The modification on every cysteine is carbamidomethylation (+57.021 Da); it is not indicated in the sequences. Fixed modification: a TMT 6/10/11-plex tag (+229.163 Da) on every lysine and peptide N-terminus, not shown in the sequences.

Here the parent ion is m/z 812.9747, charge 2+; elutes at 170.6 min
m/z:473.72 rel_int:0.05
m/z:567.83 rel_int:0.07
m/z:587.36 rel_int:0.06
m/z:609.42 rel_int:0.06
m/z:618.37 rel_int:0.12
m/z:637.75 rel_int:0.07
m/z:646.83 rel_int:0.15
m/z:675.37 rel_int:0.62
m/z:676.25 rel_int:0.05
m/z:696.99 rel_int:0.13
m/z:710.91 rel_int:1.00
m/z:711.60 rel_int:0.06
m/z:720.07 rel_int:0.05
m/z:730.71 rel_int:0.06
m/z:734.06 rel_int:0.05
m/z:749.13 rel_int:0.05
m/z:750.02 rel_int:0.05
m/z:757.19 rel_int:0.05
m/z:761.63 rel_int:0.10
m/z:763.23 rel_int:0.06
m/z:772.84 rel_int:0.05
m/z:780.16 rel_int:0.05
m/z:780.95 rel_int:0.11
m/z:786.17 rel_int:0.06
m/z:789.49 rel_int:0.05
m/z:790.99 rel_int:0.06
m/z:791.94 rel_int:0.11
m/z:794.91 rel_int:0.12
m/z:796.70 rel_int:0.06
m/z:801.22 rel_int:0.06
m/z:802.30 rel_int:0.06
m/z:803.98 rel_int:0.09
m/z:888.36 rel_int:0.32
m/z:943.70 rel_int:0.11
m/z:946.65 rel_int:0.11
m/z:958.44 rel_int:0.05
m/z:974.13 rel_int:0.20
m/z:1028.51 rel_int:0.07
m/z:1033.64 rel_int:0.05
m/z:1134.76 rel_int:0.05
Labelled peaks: b1 587.36 | b4 946.65 | b5 1033.64 | b6 1134.76 | b7 2+ 618.37 | b8 2+ 646.83 | b9 2+ 675.37 | b10 2+ 710.91 | precursor-H2O 2+ 803.98
Candidates:
1) KVFLSTTGGAW - 0.99
Mods: only the fixed ones | Calculated monoisotopic mass: 1623.9390 Da | Mass error: -2.6 ppm | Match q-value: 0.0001 | Protein match: Flavin-containing monooxygenase 1 (Fmo1, P36365) | Cleavage: one end was not made by the enzyme

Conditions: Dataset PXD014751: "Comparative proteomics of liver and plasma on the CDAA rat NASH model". The biological material was derived from Rattus norvegicus. Experimental condition: strain: Han Wistar (RjHan:WI); time: 12 weeks on diet; diet: CDAA and CSAA animals mixed in one TMT plex. The proteins had been digested by trypsin. Which instrument and fragmentation? Orbitrap Fusion Lumos and CID. Fragment tolerance: 0.5 m/z.